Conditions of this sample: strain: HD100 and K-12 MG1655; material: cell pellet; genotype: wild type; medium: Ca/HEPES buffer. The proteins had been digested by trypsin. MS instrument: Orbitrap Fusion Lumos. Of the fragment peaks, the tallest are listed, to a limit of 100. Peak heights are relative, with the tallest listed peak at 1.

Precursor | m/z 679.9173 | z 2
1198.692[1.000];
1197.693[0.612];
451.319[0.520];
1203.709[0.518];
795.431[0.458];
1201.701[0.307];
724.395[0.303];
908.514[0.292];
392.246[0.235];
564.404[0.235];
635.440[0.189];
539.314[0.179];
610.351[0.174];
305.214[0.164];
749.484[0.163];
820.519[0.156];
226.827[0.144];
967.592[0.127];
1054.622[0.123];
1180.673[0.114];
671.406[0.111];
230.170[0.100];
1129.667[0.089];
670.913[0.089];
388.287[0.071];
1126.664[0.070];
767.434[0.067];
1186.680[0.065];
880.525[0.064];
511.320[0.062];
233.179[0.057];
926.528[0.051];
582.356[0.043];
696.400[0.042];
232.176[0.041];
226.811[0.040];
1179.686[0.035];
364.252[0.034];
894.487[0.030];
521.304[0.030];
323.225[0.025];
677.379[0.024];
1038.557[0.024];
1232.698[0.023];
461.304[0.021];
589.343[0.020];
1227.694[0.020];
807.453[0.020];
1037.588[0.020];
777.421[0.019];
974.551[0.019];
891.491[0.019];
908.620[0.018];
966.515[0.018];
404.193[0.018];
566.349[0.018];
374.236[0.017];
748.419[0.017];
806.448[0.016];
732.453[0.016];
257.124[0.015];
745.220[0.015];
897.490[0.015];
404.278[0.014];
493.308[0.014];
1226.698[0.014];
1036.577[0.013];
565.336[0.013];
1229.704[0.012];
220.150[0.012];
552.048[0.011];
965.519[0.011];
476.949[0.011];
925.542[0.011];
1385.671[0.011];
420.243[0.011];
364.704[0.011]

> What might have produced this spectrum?
(tmtpro)-SFANALK(tmtpro)
Probability correct: 99%
Also possible: none found

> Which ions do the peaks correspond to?
451.319 y1 | 564.404 y2 | 635.440 y3 | 749.484 y4 | 820.519 y5 | 967.592 y6 | 392.246 b1 | 539.314 b2 | 610.351 b3 | 724.395 b4 | 795.431 b5 | 908.514 b6 | 732.453 y4-NH3 | 521.304 b2-H2O | 777.421 b5-H2O | 891.491 b6-NH3 | 364.252 a1 | 511.320 a2 | 582.356 a3 | 696.400 a4 | 767.434 a5 | 880.525 a6 | 670.913 precursor-H2O²⁺ | 671.406 precursor-NH3²⁺ | 257.124 internal ANA | 404.193 internal FANA | 305.214 intact tag

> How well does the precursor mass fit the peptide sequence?
We calculate m/z 679.9180, so the error is -1.1 ppm.

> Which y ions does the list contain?
y1, y2, y3, y4, y5 and y6.

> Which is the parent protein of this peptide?
Twitching motility protein (pilT, Q6MGS0), residues 185 to 191.

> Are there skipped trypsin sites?
No missed cleavages.